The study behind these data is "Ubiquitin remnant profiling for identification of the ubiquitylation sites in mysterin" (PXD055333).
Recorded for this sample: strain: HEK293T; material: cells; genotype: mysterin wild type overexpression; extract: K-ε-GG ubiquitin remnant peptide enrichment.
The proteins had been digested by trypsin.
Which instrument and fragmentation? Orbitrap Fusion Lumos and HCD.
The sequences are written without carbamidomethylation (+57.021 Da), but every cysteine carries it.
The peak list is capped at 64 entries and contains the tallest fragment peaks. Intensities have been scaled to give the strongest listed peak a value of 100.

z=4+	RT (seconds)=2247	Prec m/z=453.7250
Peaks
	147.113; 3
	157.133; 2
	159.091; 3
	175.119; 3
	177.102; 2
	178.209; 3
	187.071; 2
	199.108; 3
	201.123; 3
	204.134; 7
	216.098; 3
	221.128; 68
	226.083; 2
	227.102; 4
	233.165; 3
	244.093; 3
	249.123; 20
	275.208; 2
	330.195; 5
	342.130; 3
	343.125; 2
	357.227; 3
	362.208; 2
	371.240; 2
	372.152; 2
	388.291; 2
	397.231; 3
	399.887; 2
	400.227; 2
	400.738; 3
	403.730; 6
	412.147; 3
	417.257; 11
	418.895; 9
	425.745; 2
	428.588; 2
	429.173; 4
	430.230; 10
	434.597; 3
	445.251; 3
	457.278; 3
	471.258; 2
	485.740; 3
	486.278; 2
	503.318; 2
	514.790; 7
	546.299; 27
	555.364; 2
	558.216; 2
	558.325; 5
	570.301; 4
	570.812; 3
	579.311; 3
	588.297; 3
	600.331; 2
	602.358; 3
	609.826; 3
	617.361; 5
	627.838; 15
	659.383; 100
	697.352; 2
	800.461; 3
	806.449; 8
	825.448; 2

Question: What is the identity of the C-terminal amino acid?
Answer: Lysine, i.e. K.

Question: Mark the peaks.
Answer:
y1: 147.113
y2: 204.134
a2: 216.098
b2-H2O: 226.083
b2: 244.093
internal PED: 342.130
b3: 372.152
y6++: 400.738
b4-NH3: 412.147
y10+++: 418.895
b4: 429.173
y4: 430.230
y7++: 457.278
internal DLK(gg): 471.258
y8++: 514.790
b5: 558.216
y5: 558.325
y9++: 579.311
y10++: 627.838
internal PEDLK(gg): 697.352
y6: 800.461
internal PEDLK(gg)K: 825.448

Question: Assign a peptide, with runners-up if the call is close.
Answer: NEQGEPEDLK(gg)KPEGK
Confidence: 0.95
Alternative assignments: none

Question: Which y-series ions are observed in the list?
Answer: y1, y2, y4, y5, y6, y7, y8, y9 and y10.